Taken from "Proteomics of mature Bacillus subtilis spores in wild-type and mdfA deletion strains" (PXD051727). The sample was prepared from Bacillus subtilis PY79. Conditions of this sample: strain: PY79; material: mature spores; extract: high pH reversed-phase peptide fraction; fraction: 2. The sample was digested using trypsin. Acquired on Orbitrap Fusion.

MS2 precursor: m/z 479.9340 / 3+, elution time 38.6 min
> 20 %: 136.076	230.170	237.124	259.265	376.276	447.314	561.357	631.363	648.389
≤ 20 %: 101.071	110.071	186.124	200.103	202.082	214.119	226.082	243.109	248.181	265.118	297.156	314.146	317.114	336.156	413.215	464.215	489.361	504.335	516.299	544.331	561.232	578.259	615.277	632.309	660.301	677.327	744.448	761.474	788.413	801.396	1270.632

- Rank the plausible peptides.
  TYAQNVISNAK[TMT6plex]
Certainty: near certain

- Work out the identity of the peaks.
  {"imm Q": 101.071, "imm Y": 136.076, "int. NV-28": 186.124, "int. AQ": 200.103, "int. SN": 202.082, "int. NV": 214.119, "intact tag": 230.170, "a2": 237.124, "int. QN": 243.109, "b2": 265.118, "int. AQN": 314.146, "b3": 336.156, "y1": 376.276, "int. AQNV": 413.215, "y2": 447.314, "b4": 464.215, "y3-17": 544.331, "b5-17": 561.232, "y3": 561.357, "b5": 578.259, "y4-17": 631.363, "y4": 648.389, "b6-17": 660.301, "b6": 677.327, "y5-17": 744.448, "y5": 761.474}